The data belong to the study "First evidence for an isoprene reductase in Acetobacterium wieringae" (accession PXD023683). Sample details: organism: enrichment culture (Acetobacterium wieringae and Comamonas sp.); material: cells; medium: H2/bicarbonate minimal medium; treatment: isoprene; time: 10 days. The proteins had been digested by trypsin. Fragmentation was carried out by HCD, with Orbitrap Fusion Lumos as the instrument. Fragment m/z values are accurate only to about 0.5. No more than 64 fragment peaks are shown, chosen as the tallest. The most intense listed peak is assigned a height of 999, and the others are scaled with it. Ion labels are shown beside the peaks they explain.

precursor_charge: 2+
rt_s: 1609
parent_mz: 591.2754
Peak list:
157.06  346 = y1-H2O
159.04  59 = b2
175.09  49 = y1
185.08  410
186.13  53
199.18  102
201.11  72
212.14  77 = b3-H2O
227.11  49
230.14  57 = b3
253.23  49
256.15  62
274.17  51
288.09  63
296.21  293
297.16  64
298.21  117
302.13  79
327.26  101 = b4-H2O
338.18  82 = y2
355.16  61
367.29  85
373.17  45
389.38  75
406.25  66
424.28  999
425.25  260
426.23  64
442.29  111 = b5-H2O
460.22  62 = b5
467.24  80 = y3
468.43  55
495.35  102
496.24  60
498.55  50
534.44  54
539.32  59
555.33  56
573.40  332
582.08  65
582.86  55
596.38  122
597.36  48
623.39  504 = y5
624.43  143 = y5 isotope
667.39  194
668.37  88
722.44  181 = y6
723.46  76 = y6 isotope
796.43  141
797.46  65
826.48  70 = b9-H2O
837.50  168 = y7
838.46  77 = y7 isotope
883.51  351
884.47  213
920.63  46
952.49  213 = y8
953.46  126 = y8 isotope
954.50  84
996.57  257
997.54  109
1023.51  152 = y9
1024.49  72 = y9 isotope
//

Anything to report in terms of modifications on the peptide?
No, there is none to report.

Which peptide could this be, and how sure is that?
ASADDVGVEYR (secure, 99%)

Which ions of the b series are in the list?
b2, b3 and b5.

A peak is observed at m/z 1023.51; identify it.
It is y9 at m/z 1023.51: the last 9 residues (ADDVGVEYR), charge 1+.

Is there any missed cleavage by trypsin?
No site was missed.